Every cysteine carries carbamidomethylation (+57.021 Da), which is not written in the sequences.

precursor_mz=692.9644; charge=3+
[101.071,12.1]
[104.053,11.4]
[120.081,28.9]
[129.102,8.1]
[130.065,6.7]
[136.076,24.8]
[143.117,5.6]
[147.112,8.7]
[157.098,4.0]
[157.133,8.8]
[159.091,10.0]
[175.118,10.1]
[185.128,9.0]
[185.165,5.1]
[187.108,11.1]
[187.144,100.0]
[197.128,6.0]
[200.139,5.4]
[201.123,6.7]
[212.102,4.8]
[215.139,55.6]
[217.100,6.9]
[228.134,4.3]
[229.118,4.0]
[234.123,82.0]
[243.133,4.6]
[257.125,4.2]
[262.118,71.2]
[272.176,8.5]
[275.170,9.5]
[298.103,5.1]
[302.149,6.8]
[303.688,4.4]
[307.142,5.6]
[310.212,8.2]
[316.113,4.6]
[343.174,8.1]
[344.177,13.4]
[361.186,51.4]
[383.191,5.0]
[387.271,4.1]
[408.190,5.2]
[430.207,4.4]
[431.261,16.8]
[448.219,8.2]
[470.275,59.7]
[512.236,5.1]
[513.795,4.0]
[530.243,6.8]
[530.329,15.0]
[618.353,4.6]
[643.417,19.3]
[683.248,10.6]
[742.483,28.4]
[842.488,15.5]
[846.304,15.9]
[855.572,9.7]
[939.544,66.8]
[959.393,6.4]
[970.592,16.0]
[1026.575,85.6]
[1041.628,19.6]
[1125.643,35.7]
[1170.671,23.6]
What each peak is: 101.071 (immonium Q), 104.053 (immonium M), 129.102 (y1-H2O), 136.076 (immonium Y), 147.112 (y1), 159.091 (immonium W), 272.176 (a2), 307.142 (y2), 408.190 (y3), 683.248 (y5), 846.304 (y6), 959.393 (y7)
Top hit: WLSENTMQQLYCDTCK, high, 90%
Elemental formula: C87H133N23O30S3; Calculated monoisotopic mass: 2075.8751 Da; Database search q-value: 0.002; Residues the ladder does not order: W1-Q9, C12-D13

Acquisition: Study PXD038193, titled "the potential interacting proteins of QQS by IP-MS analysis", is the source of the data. organism=Arabidopsis thaliana. Enzyme: trypsin. Spectra from LTQ, fragmentation method HCD.